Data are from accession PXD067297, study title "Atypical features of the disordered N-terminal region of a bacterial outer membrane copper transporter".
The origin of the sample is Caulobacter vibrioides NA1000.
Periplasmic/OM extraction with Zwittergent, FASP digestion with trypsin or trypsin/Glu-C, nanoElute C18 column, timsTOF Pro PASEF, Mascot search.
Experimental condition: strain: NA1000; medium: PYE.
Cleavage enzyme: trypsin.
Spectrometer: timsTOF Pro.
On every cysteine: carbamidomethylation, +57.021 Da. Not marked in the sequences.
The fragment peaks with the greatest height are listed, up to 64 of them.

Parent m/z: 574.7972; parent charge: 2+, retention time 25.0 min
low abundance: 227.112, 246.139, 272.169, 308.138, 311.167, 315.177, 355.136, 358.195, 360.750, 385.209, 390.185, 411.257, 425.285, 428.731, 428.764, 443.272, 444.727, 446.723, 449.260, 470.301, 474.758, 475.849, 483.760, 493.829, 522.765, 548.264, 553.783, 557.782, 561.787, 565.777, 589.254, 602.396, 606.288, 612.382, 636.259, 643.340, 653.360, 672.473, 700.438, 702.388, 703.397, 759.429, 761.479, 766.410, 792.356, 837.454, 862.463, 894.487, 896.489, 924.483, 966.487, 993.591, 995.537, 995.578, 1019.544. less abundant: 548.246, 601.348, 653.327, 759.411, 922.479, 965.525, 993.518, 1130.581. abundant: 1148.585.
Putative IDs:
1. RSILMTGYAH 0.99
Precursor error: -0.8 ppm; Intensity explained: 56%; Backbone bonds with an ion: 7 of 9; Source protein: Outer membrane protein assembly factor BamD (bamD, Q9A6U9); Location: 79-88
Ions assigned: 227.112 = y2; 470.301 = b4; 548.246 = y5; 565.777 = precursor-H2O 2+; 601.348 = b5; 702.388 = b6; 759.411 = b7; 792.356 = y7; 922.479 = b8; 993.518 = b9; 1148.585 = precursor